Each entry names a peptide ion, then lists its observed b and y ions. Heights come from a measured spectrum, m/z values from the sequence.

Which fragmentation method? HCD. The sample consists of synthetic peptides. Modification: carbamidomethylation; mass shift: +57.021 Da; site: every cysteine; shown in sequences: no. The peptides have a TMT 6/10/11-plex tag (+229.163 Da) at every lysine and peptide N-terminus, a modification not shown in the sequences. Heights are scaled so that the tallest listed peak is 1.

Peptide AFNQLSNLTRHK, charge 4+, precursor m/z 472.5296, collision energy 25
803.46 <0.01> = b5
690.38 <0.25> = b4
663.40 <0.03> = y9^2
599.37 <0.28> = y8^2
562.32 <0.12> = b3
542.82 <1.00> = y7^2
513.33 <0.01> = y2
499.31 <0.21> = y6^2
448.28 <0.12> = b2
442.29 <0.05> = y5^2
399.91 <0.02> = y8^3
385.75 <0.06> = y4^2
376.28 <0.02> = y1
362.22 <0.04> = y7^3
301.21 <0.06> = b1

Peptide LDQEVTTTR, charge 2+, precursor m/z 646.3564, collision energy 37
1016.55 <0.09> = b7
949.46 <0.42> = y8
915.50 <0.22> = b6
834.43 <0.87> = y7
814.45 <0.45> = b5
715.38 <1.00> = b4
706.37 <0.09> = y6
586.34 <0.30> = b3
577.33 <0.29> = y5
478.26 <0.09> = y4
458.28 <0.59> = b2
377.21 <0.06> = y3
343.25 <0.19> = b1
276.17 <0.09> = y2
175.12 <0.41> = y1

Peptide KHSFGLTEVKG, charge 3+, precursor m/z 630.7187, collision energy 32
1303.72 <0.07> = y10
1166.66 <0.13> = y9
1079.63 <0.16> = y8
1015.61 <0.05> = b5
932.56 <0.38> = y7
875.54 <0.15> = y6
762.46 <0.77> = y5
729.43 <0.32> = b9^2
724.49 <0.08> = b2
679.90 <0.82> = b8^2
661.41 <0.47> = y4
652.36 <0.10> = y10^2
615.37 <0.48> = b7^2
587.43 <0.36> = b1
564.85 <0.80> = b6^2
532.37 <0.59> = y3
508.31 <0.96> = b5^2
479.80 <0.58> = b4^2
433.30 <0.74> = y2
406.26 <1.00> = b3^2
362.75 <0.49> = b2^2
294.22 <0.33> = b1^2

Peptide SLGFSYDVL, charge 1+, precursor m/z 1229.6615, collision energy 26
1098.57 <0.64> = b8
999.50 <1.00> = b7
913.47 <0.03> = y8
884.47 <0.20> = b6
721.41 <0.23> = b5
634.38 <0.29> = b4
487.31 <0.12> = b3
430.29 <0.22> = b2
317.20 <0.10> = b1

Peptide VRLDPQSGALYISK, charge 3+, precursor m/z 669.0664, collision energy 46
1153.65 <0.03> = b9
1082.62 <0.03> = b8
980.60 <0.01> = y7
938.56 <0.01> = b6
852.54 <0.02> = y5
810.50 <0.01> = b5
739.46 <0.10> = y4
713.45 <0.38> = b4
633.87 <0.02> = b10^2
598.42 <0.04> = b3
576.39 <0.20> = y3
541.81 <0.17> = b8^2
513.30 <0.07> = b7^2
485.34 <0.09> = b2
469.78 <0.08> = b6^2
463.31 <0.49> = y2
405.76 <0.02> = b5^2
376.28 <0.20> = y1
357.23 <1.00> = b4^2
329.24 <0.09> = b1
299.72 <0.03> = b3^2
243.17 <0.24> = b2^2

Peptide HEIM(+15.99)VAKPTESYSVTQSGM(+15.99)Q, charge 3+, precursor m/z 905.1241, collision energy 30
1430.61 <0.04> = y13
1284.15 <0.10> = b19^2
1283.75 <0.13> = b7
1210.63 <0.27> = b18^2
1182.12 <0.26> = b17^2
1138.60 <0.55> = b16^2
1074.57 <0.69> = b15^2
1024.05 <1.00> = b14^2
974.52 <0.72> = b13^2
931.00 <0.43> = b12^2
926.50 <0.09> = b6
855.46 <0.09> = b5
853.37 <0.04> = y8
849.47 <0.20> = b11^2
805.95 <0.30> = b10^2
766.34 <0.03> = y7
756.39 <0.06> = b4
741.43 <0.08> = b9^2
690.91 <0.02> = b8^2
667.27 <0.26> = y6
642.38 <0.96> = b7^2
609.36 <0.12> = b3
566.22 <0.14> = y5
496.27 <0.15> = b2
463.75 <0.04> = b6^2
438.17 <0.43> = y4
428.23 <0.06> = b5^2
378.70 <0.06> = b4^2
367.23 <0.13> = b1
351.13 <0.25> = y3
294.11 <0.48> = y2
147.08 <0.50> = y1

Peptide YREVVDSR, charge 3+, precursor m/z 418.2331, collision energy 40
704.36 <0.05> = y6
575.31 <0.06> = y5
539.79 <0.02> = b7^2
496.27 <0.21> = b6^2
476.25 <0.07> = y4
438.76 <0.04> = b5^2
389.23 <0.08> = b4^2
377.18 <0.07> = y3
339.69 <0.12> = b3^2
275.17 <0.08> = b2^2
262.15 <1.00> = y2
175.12 <0.31> = y1

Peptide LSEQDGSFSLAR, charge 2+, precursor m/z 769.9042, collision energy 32
1364.69 <0.14> = b11
1293.65 <0.07> = b10
1196.55 <0.34> = y11
1180.57 <0.14> = b9
1109.52 <0.08> = y10
1093.54 <0.07> = b8
980.48 <0.12> = y9
946.47 <0.14> = b7
859.44 <0.05> = b6
852.42 <0.07> = y8
802.41 <0.49> = b5
737.39 <1.00> = y7
687.39 <0.09> = b4
680.37 <0.01> = y6
593.34 <0.03> = y5
559.33 <0.14> = b3
446.27 <0.03> = y4
430.29 <0.08> = b2
359.24 <0.03> = y3
343.25 <0.29> = b1
246.16 <0.02> = y2
175.12 <0.29> = y1

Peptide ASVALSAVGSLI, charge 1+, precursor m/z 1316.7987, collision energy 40
985.59 <0.01> = b9
929.57 <0.04> = y10
928.57 <0.02> = b8
830.50 <0.09> = y9
829.50 <0.05> = b7
759.46 <0.33> = y8
758.46 <0.28> = b6
671.43 <0.34> = b5
559.34 <0.63> = y6
558.34 <1.00> = b4
488.31 <0.42> = y5
487.31 <0.84> = b3
389.24 <0.31> = y4
388.24 <0.90> = b2
301.21 <0.42> = b1

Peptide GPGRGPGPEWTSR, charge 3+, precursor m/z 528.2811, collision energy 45
1034.56 <0.07> = b9
986.47 <0.38> = y9
929.45 <0.27> = y8
832.39 <0.46> = y7
775.37 <0.35> = y6
678.32 <0.25> = y5
648.83 <0.08> = y12^2
610.82 <0.04> = b10^2
549.28 <0.48> = y4
517.78 <0.54> = b9^2
453.26 <0.06> = b8^2
441.27 <0.34> = b3
404.73 <0.27> = b7^2
388.19 <0.07> = y6^2
384.24 <0.03> = b2
363.20 <0.18> = y3
327.70 <0.04> = b5^2
299.19 <0.20> = b4^2
287.19 <0.38> = b1
262.15 <0.15> = y2
175.12 <1.00> = y1